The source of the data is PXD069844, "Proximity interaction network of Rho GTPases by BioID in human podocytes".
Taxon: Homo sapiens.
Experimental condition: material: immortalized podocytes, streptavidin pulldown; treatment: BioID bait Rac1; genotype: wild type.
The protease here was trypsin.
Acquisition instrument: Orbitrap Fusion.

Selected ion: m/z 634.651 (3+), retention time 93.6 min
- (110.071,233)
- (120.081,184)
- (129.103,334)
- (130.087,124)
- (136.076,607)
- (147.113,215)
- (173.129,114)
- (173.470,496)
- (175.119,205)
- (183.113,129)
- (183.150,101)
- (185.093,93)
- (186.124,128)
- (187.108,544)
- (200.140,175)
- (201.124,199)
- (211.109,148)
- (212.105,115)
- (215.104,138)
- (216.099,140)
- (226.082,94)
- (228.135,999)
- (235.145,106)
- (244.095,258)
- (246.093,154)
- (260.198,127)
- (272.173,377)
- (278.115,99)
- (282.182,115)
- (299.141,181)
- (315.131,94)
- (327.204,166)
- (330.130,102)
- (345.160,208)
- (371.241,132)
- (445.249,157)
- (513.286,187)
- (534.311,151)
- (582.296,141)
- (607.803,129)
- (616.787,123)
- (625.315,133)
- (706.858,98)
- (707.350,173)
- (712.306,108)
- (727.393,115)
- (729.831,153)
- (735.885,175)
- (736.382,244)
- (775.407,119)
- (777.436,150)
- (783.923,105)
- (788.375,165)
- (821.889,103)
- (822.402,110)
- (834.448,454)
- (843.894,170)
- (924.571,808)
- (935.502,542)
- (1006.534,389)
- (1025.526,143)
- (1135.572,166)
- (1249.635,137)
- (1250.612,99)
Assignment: INVYYNEATGGK(cm)YVPR
Reliability: 75%
Precursor neutral mass: 1900.931 Da
Matched peaks: y1 175.119; y2 272.173; y3 371.241; y3²⁺ 186.124; y4 534.311; y6 777.436; y7 834.448; y8 935.502; y9 1006.534; y10 1135.572; y11 1249.635; y11²⁺ 625.315; y13²⁺ 788.375; b2 228.135; b3 327.204; b2-NH3 211.109; a2 200.140; int. TGG 216.099; int. NEA 315.131; imm. Y 136.076